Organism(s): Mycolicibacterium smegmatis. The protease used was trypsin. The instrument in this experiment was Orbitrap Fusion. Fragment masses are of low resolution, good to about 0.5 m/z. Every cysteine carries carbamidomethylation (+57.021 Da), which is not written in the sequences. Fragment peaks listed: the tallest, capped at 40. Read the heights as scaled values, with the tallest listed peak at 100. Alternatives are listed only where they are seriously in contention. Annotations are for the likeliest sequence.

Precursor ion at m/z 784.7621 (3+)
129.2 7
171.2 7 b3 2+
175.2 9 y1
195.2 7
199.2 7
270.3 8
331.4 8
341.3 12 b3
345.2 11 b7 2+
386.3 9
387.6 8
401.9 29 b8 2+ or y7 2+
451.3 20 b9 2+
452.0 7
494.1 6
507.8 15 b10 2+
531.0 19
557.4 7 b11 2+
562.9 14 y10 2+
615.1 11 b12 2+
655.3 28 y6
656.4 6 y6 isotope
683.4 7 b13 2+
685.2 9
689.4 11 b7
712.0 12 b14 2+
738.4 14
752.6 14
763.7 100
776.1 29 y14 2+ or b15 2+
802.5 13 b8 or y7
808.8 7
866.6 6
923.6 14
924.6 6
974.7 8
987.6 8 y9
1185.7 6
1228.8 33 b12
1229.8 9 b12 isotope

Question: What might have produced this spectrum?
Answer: AIRPGGHLVIVDHGKM[Oxidation]PPNATR (confident)

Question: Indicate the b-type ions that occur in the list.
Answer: b3, b7, b9, b10, b11, b12, b13 and b14.

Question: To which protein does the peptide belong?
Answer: Methyltransferase type 11 (MSMEI_4202, I7GD84), residues 440 to 461.

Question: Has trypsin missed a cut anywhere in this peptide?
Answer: Number missed: 1, directly after K15.

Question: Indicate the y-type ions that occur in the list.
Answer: y1, y6, y9 and y10.